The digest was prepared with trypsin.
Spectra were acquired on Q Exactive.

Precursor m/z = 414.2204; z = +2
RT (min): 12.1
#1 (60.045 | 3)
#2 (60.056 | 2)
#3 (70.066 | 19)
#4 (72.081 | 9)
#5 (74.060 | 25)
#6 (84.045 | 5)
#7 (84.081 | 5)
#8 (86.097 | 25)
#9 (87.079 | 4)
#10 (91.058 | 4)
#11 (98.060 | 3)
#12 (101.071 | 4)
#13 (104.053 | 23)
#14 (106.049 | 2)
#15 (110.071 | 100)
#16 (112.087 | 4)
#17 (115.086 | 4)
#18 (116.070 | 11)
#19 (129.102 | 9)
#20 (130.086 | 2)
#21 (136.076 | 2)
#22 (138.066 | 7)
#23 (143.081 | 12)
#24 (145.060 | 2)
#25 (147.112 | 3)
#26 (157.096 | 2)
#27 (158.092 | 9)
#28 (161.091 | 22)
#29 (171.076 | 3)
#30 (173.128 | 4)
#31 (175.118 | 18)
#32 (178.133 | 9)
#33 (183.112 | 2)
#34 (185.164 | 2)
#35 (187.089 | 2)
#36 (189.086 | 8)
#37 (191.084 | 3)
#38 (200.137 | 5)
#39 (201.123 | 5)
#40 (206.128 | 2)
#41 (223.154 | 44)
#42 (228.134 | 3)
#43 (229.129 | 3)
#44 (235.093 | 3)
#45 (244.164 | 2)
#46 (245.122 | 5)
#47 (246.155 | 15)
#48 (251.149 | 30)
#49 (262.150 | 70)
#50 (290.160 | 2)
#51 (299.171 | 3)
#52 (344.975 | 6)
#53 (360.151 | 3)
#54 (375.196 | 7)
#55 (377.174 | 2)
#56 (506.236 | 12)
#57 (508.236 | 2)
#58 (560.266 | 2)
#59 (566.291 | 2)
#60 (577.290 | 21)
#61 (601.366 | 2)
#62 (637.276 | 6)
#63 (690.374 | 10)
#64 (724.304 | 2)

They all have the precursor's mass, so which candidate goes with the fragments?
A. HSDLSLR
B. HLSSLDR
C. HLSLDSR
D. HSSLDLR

It's C: HLSLDSR. How many b and y ions does each candidate match? 2 for A, 4 for B, 7 for C and 2 for D.

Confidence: 99%
Assignments:
175.118  y1
262.150  y2
377.174  y3
577.290  y5
690.374  y6
251.149  b2
566.291  b5
158.092  y1-17
245.122  y2-17
360.151  y3-17
560.266  y5-17
223.154  a2
173.128  internal LS-28
183.112  internal LS-18
201.123  internal LS
60.045  imm. S
86.097  imm. L/I
110.071  imm. H
112.087  imm. R-17
Probable second peptide in the scan: TSMMEAR/2 at m/z 413.18, with b2 189.086, y2 246.155, y3 375.196, y4 506.236, y5 637.276, y6 724.304